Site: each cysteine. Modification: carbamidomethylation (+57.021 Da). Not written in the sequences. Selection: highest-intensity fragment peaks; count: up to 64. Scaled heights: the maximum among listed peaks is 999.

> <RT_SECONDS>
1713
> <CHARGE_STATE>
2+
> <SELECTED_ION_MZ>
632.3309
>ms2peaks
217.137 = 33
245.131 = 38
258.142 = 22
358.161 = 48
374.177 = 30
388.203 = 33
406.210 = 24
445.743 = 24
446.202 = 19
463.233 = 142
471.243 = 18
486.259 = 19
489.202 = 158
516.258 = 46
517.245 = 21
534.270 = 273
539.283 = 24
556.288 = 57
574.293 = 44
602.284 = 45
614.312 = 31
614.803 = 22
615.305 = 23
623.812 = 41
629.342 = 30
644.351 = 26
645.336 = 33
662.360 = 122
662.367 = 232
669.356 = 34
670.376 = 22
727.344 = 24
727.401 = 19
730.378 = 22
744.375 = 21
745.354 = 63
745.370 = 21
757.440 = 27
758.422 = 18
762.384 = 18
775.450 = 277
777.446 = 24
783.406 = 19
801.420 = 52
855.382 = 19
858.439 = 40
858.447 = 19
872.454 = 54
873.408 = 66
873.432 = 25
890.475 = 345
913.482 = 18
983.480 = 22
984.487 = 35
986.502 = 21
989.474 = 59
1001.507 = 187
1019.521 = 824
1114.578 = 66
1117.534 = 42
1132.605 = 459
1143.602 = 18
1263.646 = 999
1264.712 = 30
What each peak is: 217.137 = a2; 245.131 = b2; 258.142 = y2-NH3; 358.161 = LED internal; 374.177 = b3; 388.203 = y3-H2O; 406.210 = y3; 445.743 = y8++; 446.202 = y4-NH3; 463.233 = y4; 471.243 = LEDL internal; 486.259 = EDLK internal; 489.202 = b4; 517.245 = y5-NH3; 534.270 = y5; 574.293 = a5; 602.284 = b5; 623.812 = parent-NH3++; 645.336 = y6-NH3; 662.367 = y6; 730.378 = b6; 758.422 = y7-NH3; 775.450 = y7; 783.406 = b7-H2O; 801.420 = b7; 858.439 = b8; 872.454 = y8-H2O; 890.475 = y8; 989.474 = b9; 1001.507 = y9-H2O; 1019.521 = y9; 1114.578 = y10-H2O; 1117.534 = b10; 1132.605 = y10; 1263.646 = parent
Match: MLEDLKAGMQK (prob. 99%)
Molecular formula: C53H94N14O17S2; Monoisotopic mass: 1262.6363 Da; Mass error: +8.7 ppm; Intensity explained: 84%; Bonds covered: 10 of 10; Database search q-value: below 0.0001; Order not fixed by the main ion series: none

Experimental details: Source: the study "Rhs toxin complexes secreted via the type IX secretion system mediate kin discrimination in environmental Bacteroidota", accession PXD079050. The sample derives from Chryseobacterium nematophagum. The sample: material: culture supernatant (secreted proteins); time: overnight culture; extract: TCA precipitation. Protease for the digest: trypsin. These spectra were measured on timsTOF HT.